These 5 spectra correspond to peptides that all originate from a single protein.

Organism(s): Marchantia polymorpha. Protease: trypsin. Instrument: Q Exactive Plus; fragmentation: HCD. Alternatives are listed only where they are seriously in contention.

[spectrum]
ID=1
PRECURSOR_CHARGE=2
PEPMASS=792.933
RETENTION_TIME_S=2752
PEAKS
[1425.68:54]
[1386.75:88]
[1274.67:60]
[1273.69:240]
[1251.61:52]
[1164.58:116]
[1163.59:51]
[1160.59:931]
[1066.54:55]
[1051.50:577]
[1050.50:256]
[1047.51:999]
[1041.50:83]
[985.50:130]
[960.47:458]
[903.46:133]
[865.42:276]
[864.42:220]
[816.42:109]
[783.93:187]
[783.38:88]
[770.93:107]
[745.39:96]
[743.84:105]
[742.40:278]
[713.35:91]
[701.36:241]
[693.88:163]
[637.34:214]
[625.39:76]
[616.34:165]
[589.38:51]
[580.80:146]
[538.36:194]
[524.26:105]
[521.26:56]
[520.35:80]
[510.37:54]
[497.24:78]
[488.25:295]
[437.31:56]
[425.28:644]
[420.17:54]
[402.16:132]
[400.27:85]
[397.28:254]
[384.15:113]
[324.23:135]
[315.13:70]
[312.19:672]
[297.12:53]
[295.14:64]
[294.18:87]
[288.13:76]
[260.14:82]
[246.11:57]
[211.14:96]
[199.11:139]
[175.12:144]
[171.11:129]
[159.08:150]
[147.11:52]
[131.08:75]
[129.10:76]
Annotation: 175.12 is y1 | 488.25 is y4 | 616.34 is y5 | 745.39 is y6 | 816.42 is y7 | 903.46 is y8 | 960.47 is y9 | 1047.51 is y10 | 524.26 is y10++ | 1160.59 is y11 | 580.80 is y11++ | 1273.69 is y12 | 637.34 is y12++ | 1386.75 is y13 | 693.88 is y13++ | 742.40 is y14++ | 199.11 is b2 | 312.19 is b3 | 425.28 is b4 | 538.36 is b5 | 625.39 is b6 | 294.18 is b3-H2O | 520.35 is b5-H2O | 171.11 is a2 | 397.28 is a4 | 510.37 is a5 | 783.93 is parent-H2O++ | 211.14 is int PL | 324.23 is int PLI | 437.31 is int PLII
Leading candidate: TPLIISGSAEKPSER - 0.99
Another precursor seems to contribute: SASSSIWYGEDRPK, 2+, precursor 791.88. Ions: 147.11 is y1 | 159.08 is b2 | 246.11 is b3 | 400.27 is y3 | 420.17 is b5 | 701.36 is y6 | 864.42 is y7 | 1050.50 is y8 | 1163.59 is y9

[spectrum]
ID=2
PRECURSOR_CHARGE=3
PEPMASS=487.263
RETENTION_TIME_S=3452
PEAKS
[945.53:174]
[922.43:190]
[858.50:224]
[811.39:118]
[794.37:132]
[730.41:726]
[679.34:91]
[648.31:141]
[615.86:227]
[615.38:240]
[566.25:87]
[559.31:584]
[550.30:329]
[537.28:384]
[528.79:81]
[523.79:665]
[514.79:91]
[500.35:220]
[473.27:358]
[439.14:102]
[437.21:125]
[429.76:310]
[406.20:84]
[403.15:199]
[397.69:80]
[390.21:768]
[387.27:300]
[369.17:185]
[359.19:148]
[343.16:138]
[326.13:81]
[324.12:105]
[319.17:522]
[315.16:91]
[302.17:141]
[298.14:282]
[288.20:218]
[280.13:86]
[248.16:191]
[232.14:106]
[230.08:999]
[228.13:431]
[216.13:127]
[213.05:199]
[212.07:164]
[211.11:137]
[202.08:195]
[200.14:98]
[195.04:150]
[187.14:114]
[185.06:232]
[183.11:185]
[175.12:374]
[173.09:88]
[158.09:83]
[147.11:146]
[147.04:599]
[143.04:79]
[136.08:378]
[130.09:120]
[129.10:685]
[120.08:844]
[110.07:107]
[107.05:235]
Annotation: 175.12 is y1 | 288.20 is y2 | 387.27 is y3 | 500.35 is y4 | 615.38 is y5 | 730.41 is y6 | 858.50 is y7 | 429.76 is y7++ | 945.53 is y8 | 473.27 is y8++ | 523.79 is y9++ | 559.31 is y10++ | 615.86 is y11++ | 230.08 is b2 | 343.16 is b3 | 158.09 is y1-NH3 | 514.79 is y9-H2O++ | 550.30 is y10-H2O++ | 212.07 is b2-H2O | 213.05 is b2-NH3 | 326.13 is b3-NH3 | 202.08 is a2 | 315.16 is a3 | 173.09 is int AT | 200.14 is int NL-CO | 216.13 is int SK | 228.13 is int NL
Leading candidate: DNLATSKDDLVLR - 0.99
Another precursor seems to contribute: LDAHLEDQFASGR, 3+, precursor 486.90. Ions: 232.14 is y2 | 319.17 is y3 | 390.21 is y4 | 437.21 is b4 | 537.28 is y5 | 679.34 is b6 | 794.37 is b7 | 922.43 is b8

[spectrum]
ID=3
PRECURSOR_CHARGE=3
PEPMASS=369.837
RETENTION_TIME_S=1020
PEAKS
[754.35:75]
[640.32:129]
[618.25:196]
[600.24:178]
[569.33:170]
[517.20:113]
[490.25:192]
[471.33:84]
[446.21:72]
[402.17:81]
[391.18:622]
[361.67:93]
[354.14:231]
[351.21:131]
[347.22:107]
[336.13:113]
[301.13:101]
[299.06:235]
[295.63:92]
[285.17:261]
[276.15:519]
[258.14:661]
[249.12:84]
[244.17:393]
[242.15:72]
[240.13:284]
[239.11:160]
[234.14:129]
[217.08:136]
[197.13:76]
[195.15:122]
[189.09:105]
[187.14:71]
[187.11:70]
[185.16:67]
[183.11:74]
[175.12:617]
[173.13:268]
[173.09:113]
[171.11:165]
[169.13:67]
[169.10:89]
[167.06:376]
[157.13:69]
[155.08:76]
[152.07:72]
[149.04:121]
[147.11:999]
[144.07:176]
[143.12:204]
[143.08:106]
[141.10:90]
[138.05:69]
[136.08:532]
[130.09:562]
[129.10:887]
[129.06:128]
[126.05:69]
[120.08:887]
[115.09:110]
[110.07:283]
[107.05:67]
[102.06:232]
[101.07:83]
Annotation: 147.11 is y1 | 276.15 is y2 | 391.18 is y3 | 490.25 is y4 | 754.35 is y6 | 446.21 is y7++ | 217.08 is b2 | 354.14 is b3 | 517.20 is b4 | 618.25 is b5 | 129.10 is y1-H2O | 130.09 is y1-NH3 | 258.14 is y2-H2O | 336.13 is b3-H2O | 600.24 is b5-H2O | 189.09 is a2 | 239.11 is int TH | 301.13 is int HY | 402.17 is int THY | 102.06 is immonium E | 110.07 is immonium H | 136.08 is immonium Y
Leading candidate: DTHYTVDEK - 0.99

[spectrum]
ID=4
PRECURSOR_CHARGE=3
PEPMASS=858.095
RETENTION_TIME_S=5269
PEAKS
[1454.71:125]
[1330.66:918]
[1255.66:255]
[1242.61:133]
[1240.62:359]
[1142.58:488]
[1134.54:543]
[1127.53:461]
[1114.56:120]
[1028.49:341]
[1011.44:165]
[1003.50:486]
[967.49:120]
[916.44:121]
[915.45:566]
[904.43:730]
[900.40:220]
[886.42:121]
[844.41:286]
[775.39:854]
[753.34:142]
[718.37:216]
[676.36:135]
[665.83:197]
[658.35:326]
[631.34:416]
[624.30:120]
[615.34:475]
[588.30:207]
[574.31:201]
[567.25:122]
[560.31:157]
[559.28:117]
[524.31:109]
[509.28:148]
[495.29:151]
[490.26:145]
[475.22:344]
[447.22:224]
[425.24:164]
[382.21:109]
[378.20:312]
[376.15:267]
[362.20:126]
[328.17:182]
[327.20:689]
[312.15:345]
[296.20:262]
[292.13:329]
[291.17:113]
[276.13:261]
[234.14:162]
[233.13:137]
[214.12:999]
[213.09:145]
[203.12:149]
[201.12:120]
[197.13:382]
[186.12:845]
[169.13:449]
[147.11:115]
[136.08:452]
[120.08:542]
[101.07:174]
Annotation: 147.11 is y1 | 234.14 is y2 | 291.17 is y3 | 378.20 is y4 | 574.31 is y6 | 631.34 is y7 | 718.37 is y8 | 775.39 is y9 | 904.43 is y10 | 1003.50 is y11 | 1134.54 is y12 | 1330.66 is y14 | 665.83 is y14++ | 214.12 is b2 | 327.20 is b3 | 490.26 is b4 | 676.36 is b6 | 967.49 is b8 | 1114.56 is b9 | 1242.61 is b10 | 886.42 is y10-H2O | 559.28 is b5-H2O | 658.35 is b6-H2O | 186.12 is a2 | 169.13 is int PV-CO | 197.13 is int PV | 276.13 is int QF | 292.13 is int YQ | 328.17 is int PVM | 567.25 is int YQFQ | 101.07 is immonium Q | 120.08 is immonium F | 136.08 is immonium Y
Leading candidate: NVIYSVYQFQPVMVEGSGPVSGSK - 0.99
Another precursor seems to contribute: VTLFLNLANDPTIER, 2+, precursor 858.47. Ions: 201.12 is b2 | 615.34 is y5 | 844.41 is y7 | 915.45 is y8 | 1142.58 is y10 | 1255.66 is y11

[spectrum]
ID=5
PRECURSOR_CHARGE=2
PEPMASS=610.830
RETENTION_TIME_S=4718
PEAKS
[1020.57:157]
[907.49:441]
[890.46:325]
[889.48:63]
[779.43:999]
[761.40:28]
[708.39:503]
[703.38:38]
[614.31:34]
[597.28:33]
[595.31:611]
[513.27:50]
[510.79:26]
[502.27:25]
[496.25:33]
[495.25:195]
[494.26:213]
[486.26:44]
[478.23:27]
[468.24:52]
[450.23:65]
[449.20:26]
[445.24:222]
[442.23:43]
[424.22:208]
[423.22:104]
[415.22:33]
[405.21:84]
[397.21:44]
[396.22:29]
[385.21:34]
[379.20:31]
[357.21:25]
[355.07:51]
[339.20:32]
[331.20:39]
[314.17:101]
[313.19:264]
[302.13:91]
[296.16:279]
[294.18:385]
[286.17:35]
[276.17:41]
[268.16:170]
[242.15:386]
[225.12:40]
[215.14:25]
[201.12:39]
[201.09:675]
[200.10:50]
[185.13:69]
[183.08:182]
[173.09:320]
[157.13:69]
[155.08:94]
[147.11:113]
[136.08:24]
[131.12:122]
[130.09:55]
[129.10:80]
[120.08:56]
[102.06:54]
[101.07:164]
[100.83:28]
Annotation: 147.11 is y1 | 294.18 is y2 | 423.22 is y3 | 494.26 is y4 | 595.31 is y5 | 708.39 is y6 | 779.43 is y7 | 907.49 is y8 | 1020.57 is y9 | 510.79 is y9++ | 201.09 is b2 | 314.17 is b3 | 442.23 is b4 | 513.27 is b5 | 129.10 is y1-H2O | 130.09 is y1-NH3 | 276.17 is y2-H2O | 405.21 is y3-H2O | 889.48 is y8-H2O | 890.46 is y8-NH3 | 445.24 is y8-H2O++ | 502.27 is y9-NH3++ | 183.08 is b2-H2O | 296.16 is b3-H2O | 424.22 is b4-H2O | 495.25 is b5-H2O | 102.06 is a1 | 173.09 is a2 | 286.17 is a3 | 157.13 is int AL-CO | 185.13 is int AL | 200.10 is int QA | 215.14 is int IT | 242.15 is int LQ | 302.13 is int TAE | 313.19 is int ALQ | 357.21 is int AITA | 415.22 is int ITAE | 449.20 is int TAEF | 101.07 is immonium Q | 120.08 is immonium F
Leading candidate: EALQAITAEFK - 0.99

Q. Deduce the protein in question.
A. Protein translocase subunit SecA (Mp_5g09750, A0AAF6BGP6).

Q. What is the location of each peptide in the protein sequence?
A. DNLATSKDDLVLR (292-304), TPLIISGSAEKPSER (324-338), DTHYTVDEK (352-360), EALQAITAEFK (706-716), NVIYSVYQFQPVMVEGSGPVSGSK (1001-1024).

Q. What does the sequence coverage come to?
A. 72 of its 1058 residues (7%).